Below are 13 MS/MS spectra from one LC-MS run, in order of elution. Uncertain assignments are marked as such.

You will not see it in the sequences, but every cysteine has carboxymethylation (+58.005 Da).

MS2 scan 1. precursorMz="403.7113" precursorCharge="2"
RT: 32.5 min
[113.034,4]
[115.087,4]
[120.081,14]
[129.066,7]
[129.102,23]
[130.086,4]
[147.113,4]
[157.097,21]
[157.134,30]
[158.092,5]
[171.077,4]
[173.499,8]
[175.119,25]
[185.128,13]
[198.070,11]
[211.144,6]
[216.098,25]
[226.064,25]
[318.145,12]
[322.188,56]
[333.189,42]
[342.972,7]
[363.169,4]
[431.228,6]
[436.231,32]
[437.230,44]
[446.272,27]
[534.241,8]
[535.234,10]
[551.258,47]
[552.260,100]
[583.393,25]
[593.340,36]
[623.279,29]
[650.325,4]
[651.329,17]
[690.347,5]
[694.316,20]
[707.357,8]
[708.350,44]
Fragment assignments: -
Best hit: no reliable match
Measured neutral mass: 805.408 Da

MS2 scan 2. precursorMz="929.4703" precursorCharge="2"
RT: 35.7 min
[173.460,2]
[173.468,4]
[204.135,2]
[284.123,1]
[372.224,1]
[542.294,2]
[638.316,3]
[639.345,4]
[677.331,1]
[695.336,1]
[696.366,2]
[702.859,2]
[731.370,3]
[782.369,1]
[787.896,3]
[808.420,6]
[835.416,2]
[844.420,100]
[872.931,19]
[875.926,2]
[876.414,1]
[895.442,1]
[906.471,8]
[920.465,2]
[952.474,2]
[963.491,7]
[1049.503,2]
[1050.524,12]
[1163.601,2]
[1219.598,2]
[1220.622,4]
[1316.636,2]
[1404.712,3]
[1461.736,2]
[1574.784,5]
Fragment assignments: -
Best hit: not identified
Measured neutral mass: 1856.926 Da

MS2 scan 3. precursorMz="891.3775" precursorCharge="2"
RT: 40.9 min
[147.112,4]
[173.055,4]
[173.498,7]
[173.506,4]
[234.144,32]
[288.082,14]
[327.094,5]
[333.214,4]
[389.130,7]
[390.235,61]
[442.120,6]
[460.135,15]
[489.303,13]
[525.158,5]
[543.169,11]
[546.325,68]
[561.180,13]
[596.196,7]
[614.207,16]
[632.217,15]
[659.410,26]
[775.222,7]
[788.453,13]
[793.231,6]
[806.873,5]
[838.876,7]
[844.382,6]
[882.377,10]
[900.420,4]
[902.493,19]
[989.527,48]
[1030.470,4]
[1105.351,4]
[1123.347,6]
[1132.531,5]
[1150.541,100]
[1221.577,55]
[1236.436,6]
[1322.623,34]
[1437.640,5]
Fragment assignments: -
Best hit: not identified
Measured neutral mass: 1780.740 Da

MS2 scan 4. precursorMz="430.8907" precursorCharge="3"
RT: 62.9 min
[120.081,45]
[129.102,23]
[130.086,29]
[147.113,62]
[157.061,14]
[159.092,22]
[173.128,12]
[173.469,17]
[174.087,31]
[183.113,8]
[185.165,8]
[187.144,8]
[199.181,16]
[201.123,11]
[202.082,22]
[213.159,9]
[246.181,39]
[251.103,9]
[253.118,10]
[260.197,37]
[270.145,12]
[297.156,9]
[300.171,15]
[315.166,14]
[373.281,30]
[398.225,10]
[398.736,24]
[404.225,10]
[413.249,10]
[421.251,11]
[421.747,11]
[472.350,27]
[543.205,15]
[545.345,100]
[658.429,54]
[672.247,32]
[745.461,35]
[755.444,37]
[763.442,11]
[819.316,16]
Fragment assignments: -
Best hit: no confident match
Measured neutral mass: 1289.650 Da

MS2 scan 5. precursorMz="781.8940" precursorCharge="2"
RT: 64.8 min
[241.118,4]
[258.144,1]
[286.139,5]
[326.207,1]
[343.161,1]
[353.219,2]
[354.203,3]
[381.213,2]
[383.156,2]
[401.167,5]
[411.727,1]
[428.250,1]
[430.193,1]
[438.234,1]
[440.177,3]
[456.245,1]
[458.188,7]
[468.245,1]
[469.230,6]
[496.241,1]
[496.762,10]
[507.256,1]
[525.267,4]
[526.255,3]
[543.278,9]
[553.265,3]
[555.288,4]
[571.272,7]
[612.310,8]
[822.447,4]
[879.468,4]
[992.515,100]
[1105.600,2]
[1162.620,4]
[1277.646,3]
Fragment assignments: -
Best hit: unidentified
Measured neutral mass: 1561.773 Da

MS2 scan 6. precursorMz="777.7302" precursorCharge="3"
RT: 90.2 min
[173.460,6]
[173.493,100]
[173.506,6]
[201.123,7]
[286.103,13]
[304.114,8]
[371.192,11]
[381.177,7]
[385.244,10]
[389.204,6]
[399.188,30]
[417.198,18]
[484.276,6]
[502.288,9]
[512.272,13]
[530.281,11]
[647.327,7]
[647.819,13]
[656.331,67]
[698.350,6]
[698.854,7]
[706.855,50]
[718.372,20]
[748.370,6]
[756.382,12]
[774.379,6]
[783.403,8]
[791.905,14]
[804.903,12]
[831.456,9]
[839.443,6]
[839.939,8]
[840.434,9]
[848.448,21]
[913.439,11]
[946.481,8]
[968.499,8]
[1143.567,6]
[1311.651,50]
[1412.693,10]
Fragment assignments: -
Best hit: not identified
Measured neutral mass: 2330.169 Da

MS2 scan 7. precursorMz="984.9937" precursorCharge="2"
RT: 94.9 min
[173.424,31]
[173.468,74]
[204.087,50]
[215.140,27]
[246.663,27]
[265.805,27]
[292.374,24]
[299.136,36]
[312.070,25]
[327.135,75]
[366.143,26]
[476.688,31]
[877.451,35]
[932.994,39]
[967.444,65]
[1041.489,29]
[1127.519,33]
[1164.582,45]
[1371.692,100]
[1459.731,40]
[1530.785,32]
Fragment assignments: 1371.692 = y13; 327.135 = b2 +YY; 299.136 = a2
Best hit: YYIASPSVLDITAEDPSK
Match confidence: unlikely
Measured neutral mass: 1967.973 Da

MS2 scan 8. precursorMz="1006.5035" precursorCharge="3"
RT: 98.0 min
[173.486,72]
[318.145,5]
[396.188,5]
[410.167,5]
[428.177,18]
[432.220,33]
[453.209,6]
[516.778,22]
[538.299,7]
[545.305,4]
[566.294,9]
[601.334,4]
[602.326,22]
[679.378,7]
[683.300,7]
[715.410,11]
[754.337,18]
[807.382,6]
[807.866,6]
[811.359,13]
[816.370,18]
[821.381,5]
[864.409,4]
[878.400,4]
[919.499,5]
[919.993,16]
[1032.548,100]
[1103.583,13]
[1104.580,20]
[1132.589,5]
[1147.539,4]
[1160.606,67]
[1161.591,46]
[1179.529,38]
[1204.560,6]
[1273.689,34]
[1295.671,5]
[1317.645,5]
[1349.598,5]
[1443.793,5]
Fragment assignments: -
Best hit: unassigned
Measured neutral mass: 3016.489 Da

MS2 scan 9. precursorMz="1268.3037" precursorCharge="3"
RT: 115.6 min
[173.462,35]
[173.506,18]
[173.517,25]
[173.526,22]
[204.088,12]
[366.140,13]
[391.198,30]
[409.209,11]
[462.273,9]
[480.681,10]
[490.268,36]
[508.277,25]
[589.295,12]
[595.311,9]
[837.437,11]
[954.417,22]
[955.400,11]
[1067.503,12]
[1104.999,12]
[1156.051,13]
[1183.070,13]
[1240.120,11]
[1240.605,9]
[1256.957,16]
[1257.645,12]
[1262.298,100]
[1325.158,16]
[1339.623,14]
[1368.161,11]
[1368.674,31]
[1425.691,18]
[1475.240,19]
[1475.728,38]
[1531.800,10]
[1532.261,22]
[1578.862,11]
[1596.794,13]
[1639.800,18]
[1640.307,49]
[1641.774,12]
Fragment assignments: 589.295 = y5; 954.417 = y8 +SYD; 1067.503 = y9 +I; 1339.623 = y12 +SGQ; 1104.999 = y20++; 1183.070 = y21++ +R; 1368.161 = y25++; 1425.691 = y26++ +D; 1475.240 = y27++ +V; 1639.800 = y30++ +SEL; 409.209 = b4-NH3; 508.277 = b5-NH3; 595.311 = b6-NH3; 837.437 = b8-NH3; 1262.298 = parent-H2O+++; 1368.674 = y25++ M+1; 1640.307 = y30++ M+1
Best hit: QPVTVSELVDSGILRPSTVNELESGQISYDEVGER
Match confidence: probable
Measured neutral mass: 3801.889 Da | Residues the ladder does not order: Q1-V5, S6-L8, S11-L14, P16-E23, S24-Q26, S28-D30, E31-R35

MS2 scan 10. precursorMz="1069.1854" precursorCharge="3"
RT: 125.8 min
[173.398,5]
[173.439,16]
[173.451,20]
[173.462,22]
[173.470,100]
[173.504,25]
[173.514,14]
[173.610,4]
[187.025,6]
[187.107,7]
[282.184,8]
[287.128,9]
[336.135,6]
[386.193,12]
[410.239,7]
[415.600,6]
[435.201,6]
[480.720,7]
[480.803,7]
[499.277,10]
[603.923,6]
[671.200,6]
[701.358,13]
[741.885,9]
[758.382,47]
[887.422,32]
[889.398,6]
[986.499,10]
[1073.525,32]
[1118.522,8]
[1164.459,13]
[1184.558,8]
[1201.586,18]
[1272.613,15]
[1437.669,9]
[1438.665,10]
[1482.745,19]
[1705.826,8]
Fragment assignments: -
Best hit: not identified
Measured neutral mass: 3204.534 Da

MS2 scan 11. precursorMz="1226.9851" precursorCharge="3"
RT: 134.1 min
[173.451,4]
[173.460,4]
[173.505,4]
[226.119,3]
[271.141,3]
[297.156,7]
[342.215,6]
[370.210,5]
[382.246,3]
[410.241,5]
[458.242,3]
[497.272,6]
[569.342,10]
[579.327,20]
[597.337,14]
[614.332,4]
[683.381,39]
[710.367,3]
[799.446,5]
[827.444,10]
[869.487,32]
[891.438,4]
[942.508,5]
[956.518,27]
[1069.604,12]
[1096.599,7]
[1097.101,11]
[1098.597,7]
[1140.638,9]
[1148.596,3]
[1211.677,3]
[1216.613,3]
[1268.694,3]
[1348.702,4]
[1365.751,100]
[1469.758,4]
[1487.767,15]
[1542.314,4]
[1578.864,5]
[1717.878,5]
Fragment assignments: -
Best hit: no peptide assigned
Measured neutral mass: 3677.933 Da

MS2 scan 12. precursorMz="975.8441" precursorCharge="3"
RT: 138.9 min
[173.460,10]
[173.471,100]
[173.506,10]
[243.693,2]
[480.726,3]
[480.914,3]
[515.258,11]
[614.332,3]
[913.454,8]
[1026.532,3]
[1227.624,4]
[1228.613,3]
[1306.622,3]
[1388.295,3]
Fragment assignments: 515.258 = y4; 614.332 = y5 +V; 913.454 = y9; 1026.532 = y10 +L; 1228.613 = b11
Best hit: VIQQPTSLM(ox)DVFPTVVQLGGGQVPQDR
Match confidence: possible
Lower-ranked matches: VIQEPTSLMDIFPTVVQLGGGQVPQDR as its M+1 isotope - unlikely
More than one sequence is compatible with the scan.
Measured neutral mass: 2924.510 Da

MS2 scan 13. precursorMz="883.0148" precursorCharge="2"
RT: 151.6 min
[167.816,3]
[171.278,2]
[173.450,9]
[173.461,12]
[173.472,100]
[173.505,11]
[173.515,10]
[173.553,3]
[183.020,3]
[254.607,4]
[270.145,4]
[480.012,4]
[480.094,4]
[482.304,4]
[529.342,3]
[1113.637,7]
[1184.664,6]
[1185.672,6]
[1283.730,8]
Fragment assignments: 1113.637 = y11; 1184.664 = y12 +A; 1283.730 = y13 +V; 482.304 = b5; 1185.672 = y12 M+1
Best hit: VPATIVAAVEQALQGLGK
Match confidence: possible
Measured neutral mass: 1764.015 Da

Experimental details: Species sampled: Sus scrofa. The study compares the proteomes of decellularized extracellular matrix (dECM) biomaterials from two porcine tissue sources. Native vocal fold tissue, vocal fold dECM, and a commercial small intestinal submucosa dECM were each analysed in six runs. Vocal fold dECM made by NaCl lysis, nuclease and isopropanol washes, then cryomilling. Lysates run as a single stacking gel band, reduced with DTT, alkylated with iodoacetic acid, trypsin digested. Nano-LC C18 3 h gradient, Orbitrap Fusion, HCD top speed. Conditions of this sample: material: vocal fold; treatment: decellularized. Peptides were generated by digestion with trypsin. Instrument = Orbitrap Fusion.